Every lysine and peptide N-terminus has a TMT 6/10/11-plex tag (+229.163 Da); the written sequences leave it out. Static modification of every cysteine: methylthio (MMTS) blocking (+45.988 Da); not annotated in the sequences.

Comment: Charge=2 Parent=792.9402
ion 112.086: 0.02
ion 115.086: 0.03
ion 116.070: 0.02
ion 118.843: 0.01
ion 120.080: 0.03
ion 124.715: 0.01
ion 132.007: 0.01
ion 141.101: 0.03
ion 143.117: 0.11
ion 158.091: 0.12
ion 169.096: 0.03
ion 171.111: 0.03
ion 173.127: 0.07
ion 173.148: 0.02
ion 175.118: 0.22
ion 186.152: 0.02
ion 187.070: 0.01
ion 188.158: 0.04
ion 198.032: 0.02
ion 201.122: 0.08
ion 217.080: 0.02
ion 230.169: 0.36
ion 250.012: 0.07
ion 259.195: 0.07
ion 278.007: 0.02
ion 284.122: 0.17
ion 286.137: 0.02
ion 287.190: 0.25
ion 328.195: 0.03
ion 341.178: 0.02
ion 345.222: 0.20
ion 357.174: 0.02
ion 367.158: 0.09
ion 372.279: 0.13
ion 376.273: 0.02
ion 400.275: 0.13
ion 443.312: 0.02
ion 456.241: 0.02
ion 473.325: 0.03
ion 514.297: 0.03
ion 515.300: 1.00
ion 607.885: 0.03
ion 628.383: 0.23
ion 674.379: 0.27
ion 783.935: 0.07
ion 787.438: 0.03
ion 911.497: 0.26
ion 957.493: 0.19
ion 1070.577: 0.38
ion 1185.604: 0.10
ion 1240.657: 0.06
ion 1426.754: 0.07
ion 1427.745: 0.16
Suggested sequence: GIDLPADTVEGLR, near certain, 99%
PTMs: only the fixed ones | Chemical formula: C66[13C]4H118N17[15N]O23 | Monoisotopic mass: 1583.8722 Da | Precursor mass error: -4.0 ppm | Cleavages seen: 7 of 12 | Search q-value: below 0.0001 | From protein: Adenosine deaminase (Ada, Q920P6)
Fragment matches:
112.086 imm R-NH3
141.101 int PA-CO
143.117 int GL-CO
158.091 y1-NH3
169.096 int PA
171.111 int GL
173.127 int TV-CO
175.118 y1
187.070 int AD
201.122 int TV
217.080 int DT
230.169 whole tag
259.195 a1
284.122 int PAD
286.137 int VEG
287.190 b1
328.195 y3-NH3
345.222 y3
372.279 a2
400.275 b2
515.300 b3
628.383 b4
674.379 y6
783.935 prec-H2O(2+)
911.497 b7
957.493 y9
1070.577 y10
1185.604 y11
1240.657 b10

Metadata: Species in the dataset: Mus musculus and Rattus norvegicus. Proteins were cut into peptides with trypsin. Instrument for these spectra: Q Exactive HF.